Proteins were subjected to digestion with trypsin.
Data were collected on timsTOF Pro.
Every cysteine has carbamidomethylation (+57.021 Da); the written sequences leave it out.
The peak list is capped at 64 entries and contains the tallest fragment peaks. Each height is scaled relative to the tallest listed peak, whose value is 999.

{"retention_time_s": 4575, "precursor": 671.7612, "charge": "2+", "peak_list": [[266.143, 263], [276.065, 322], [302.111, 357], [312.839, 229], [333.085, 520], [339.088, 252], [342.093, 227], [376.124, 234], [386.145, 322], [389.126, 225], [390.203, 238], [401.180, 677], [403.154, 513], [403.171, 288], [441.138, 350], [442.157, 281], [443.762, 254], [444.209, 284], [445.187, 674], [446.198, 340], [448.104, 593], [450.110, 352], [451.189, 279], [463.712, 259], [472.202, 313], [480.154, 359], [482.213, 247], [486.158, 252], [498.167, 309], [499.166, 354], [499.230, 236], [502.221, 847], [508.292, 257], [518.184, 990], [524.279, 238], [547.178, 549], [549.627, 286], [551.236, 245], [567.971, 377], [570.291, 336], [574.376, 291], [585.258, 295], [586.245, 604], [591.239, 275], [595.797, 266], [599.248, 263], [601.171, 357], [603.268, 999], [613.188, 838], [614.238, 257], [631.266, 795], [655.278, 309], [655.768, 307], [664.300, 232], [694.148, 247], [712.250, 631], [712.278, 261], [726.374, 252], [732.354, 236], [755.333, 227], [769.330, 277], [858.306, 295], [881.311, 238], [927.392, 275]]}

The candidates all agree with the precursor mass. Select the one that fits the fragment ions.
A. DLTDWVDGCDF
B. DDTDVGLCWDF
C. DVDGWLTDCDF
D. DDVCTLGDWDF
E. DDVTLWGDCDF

Answer: A

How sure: 99%
Interpreted peaks: 603.268 (a5) | 613.188 (y5) | 631.266 (b5) | 445.187 (b4) | 712.250 (y6) | 480.154 (y4-H2O) | 441.138 (y3) | 498.167 (y4)